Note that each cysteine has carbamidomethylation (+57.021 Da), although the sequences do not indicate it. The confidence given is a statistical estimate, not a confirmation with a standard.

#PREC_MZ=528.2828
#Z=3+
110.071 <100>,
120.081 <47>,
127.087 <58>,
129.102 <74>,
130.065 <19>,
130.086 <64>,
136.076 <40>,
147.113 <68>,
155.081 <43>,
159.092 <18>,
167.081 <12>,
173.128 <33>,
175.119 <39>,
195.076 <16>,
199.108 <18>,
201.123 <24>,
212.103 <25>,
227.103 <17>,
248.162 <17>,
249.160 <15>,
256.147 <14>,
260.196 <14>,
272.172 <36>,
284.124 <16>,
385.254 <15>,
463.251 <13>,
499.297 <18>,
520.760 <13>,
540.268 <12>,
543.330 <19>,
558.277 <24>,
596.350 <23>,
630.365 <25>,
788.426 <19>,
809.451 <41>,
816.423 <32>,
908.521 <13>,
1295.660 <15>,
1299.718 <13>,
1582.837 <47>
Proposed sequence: unidentified
Measured neutral mass: 1581.827 Da

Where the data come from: In terms of species, the sample is from Homo sapiens. Protein digestion was performed with trypsin. Instrument of acquisition: Q Exactive. The peak lists were processed by MaxQuant, which moves fragments of known charge to their 1+ m/z.